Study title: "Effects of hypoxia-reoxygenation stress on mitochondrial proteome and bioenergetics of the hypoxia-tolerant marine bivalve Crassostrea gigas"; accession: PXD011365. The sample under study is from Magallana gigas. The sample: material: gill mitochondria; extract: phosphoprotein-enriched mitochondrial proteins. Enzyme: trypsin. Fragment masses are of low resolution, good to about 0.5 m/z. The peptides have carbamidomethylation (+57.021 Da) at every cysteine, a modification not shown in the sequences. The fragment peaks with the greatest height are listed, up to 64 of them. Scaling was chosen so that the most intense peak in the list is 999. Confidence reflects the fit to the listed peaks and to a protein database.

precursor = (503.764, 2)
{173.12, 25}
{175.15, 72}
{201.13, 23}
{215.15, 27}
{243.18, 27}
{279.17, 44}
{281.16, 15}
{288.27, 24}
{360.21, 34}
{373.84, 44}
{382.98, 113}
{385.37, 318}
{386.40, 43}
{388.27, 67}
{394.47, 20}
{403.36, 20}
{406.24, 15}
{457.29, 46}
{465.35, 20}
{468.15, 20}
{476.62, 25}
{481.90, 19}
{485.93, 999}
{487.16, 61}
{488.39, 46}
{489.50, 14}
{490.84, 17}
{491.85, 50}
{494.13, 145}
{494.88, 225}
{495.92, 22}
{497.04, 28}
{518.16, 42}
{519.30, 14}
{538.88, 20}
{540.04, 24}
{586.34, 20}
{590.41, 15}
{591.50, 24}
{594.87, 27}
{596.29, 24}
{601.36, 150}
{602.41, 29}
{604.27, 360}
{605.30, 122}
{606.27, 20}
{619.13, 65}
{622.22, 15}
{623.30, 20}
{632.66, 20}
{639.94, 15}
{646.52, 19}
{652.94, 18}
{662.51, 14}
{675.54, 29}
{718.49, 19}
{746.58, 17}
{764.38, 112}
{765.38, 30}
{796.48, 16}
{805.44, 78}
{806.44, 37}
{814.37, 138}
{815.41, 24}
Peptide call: ELYDTPIR
P(correct): 99%
Competing matches: none
Elemental formula: C45H71N11O15 | Intensity explained: 44% | Cleavages seen: 5 of 7 | Measured neutral mass: 1005.513 Da | Residues whose order the peaks leave open: E1-L2, D4-T5
Fragment assignments: b5-18 at 604.27 | y3 at 385.37 | parent-18(2+) at 494.88 | y5 at 601.36 | b7-18 at 814.37 | b5-18 13C at 605.30 | y6(2+) at 382.98 | y6 at 764.38 | y1 at 175.15 | b3-18 at 388.27 | y3 13C at 386.40 | y6 13C at 765.38 | y5 13C at 602.41 | b2 at 243.18 | a2 at 215.15 | y2 at 288.27 | b7-18 13C at 815.41